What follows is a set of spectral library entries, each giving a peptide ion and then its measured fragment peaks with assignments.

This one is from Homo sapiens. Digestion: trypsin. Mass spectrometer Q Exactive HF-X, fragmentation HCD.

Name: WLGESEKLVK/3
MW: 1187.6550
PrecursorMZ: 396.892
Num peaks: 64
84.045 91 E-H2O immonium
84.081 281 K-NH3 immonium
86.097 999 L/I immonium
101.071 36
102.055 103 E immonium
110.071 83
115.087 43
120.081 821
129.102 444 y1-H2O
130.065 115
130.086 217 y1-NH3
132.080 172
136.075 73
141.065 47
143.118 157
144.081 43
147.113 310 y1
157.133 58
159.076 90
159.091 395 W immonium
170.060 568
170.117 168
171.112 103
171.149 105
173.134 51
173.635 52
175.119 110
177.102 263
187.071 86
187.087 37
200.142 41
205.096 140
221.960 45
227.102 48
231.113 88
233.164 138
246.180 61 y2
248.160 123
255.150 111
272.175 114 a2
283.143 35
288.203 103
300.156 33 LGE internal
352.225 36 y6++
359.263 39 y3
378.212 121
389.247 59
391.217 176 precursor-NH3+++
404.707 131
429.205 33
445.253 174 y8++
474.254 234
487.359 40 y4
501.793 123 y9++
531.323 55
533.302 70
587.341 120
596.322 32
692.360 40
703.434 63 y6
743.395 38
808.404 51
832.471 39 y7
889.495 62 y8
Confidence: 99%